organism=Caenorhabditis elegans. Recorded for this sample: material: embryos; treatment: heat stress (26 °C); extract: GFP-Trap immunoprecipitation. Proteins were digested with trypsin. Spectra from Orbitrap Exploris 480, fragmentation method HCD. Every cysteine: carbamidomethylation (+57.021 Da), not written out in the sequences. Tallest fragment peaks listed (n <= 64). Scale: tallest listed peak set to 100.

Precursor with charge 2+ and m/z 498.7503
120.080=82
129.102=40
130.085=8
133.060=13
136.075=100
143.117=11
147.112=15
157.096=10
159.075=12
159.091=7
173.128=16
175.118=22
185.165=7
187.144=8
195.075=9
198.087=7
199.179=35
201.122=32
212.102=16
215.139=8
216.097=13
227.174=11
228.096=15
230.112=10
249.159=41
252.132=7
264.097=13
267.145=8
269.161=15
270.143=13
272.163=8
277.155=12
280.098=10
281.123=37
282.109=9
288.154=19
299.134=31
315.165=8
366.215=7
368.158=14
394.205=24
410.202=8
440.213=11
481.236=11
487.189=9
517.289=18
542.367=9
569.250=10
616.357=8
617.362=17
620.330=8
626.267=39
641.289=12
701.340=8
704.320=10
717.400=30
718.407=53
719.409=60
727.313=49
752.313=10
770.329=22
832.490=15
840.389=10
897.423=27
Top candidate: VGLTGFSCR
Estimated probability: 0.99
PTMs: only the fixed ones; Formula: C42H69N13O13S; Share of listed intensity explained: 23%; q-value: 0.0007; Residues the ladder does not order: F6-C8
Fragment assignments: 120.08: imm. F, 129.10: a2, 157.10: b2, 175.12: y1, 569.25: y4, 626.27: y5, 727.31: y6, 897.42: y8